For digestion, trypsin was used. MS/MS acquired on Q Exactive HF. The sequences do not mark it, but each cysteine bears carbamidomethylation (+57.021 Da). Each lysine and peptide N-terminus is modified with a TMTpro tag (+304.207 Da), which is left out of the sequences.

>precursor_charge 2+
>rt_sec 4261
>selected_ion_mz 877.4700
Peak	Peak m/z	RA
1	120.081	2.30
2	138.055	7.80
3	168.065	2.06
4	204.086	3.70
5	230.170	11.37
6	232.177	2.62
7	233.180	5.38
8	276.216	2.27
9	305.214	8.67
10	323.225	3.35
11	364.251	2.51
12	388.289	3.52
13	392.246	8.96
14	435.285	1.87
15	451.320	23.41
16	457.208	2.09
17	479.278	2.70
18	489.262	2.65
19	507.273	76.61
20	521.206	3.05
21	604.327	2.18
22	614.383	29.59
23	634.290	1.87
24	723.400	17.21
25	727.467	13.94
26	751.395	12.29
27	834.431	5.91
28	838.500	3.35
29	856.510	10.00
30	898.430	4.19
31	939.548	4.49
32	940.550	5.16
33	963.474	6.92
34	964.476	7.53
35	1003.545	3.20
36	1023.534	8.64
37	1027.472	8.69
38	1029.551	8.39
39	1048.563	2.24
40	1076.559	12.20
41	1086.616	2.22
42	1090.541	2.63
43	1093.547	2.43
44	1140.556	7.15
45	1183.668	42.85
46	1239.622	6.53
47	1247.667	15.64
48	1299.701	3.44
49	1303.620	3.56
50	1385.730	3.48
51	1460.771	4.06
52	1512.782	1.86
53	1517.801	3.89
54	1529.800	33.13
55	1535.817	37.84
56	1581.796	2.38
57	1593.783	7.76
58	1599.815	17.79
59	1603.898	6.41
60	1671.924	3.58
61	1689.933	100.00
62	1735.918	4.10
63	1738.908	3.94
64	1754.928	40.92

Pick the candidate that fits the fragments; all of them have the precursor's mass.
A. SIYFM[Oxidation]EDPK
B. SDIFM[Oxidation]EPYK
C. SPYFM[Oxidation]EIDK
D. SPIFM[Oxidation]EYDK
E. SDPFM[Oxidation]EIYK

The answer is E. b and y ions matched: 3 for A, 7 for B, 3 for C, 3 for D and 14 for E.

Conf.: high
Assigned peaks: 120.081 is imm. F | 305.214 is whole tag | 364.251 is a1+ | 392.246 is b1+ | 451.320 is y1+ | 479.278 is a2+ | 489.262 is b2-H2O+ | 507.273 is b2+ | 521.206 is PFM[Oxidation]E internal | 604.327 is b3+ | 614.383 is y2+ | 634.290 is PFM[Oxidation]EI internal | 723.400 is a4+ | 727.467 is y3+ | 751.395 is b4+ | 834.431 is b5-CH4SO+ | 838.500 is y4-H2O+ | 856.510 is y4+ | 898.430 is b5+ | 939.548 is y5-CH4SO+ | 940.550 is y5-CH4SO+ isotope | 963.474 is b6-CH4SO+ | 964.476 is b6-CH4SO+ isotope | 1003.545 is y5+ | 1027.472 is b6+ | 1076.559 is b7-CH4SO+ | 1086.616 is y6-CH4SO+ | 1140.556 is b7+ | 1183.668 is y7-CH4SO+ | 1239.622 is b8-CH4SO+ | 1247.667 is y7+ | 1303.620 is b8+